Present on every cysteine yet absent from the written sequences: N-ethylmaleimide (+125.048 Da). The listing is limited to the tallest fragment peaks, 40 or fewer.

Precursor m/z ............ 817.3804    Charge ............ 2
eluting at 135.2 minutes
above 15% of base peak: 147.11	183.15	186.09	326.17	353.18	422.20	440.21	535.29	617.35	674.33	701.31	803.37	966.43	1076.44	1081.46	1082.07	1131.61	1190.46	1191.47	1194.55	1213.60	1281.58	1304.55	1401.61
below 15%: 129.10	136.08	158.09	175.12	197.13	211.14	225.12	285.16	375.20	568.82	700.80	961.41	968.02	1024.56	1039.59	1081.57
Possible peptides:
1. [Gln->pyro-Glu]-QLQSLDYEGGHFEK, almost certain
Modifications: cyclisation to pyroglutamate on the N-terminus; Precursor error: +2.6 ppm; Share of listed intensity explained: 43%; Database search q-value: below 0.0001; Measured neutral mass: 1632.746 Da; Order not fixed by the main ion series: Q1-L2, G9-E13
Explained peaks:
  1081.46 y9
  422.20 b4-H2O
  353.18 b3
  966.43 y8
  440.21 b4
  674.33 y6
  1281.58 y11
  803.37 y7
  535.29 b5-H2O
  1194.55 y10
  147.11 y1
  129.10 y1-H2O
  225.12 b2
  136.08 imm. Y
  197.13 a2

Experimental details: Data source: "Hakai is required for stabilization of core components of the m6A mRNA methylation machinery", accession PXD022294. The biological material was derived from Drosophila melanogaster. Recorded for this sample: strain: S2R+; material: cells; genotype: control knockdown (lacZ dsRNA). The protein sample was treated with trypsin for digestion. How were the spectra acquired? On Q Exactive Plus, using HCD.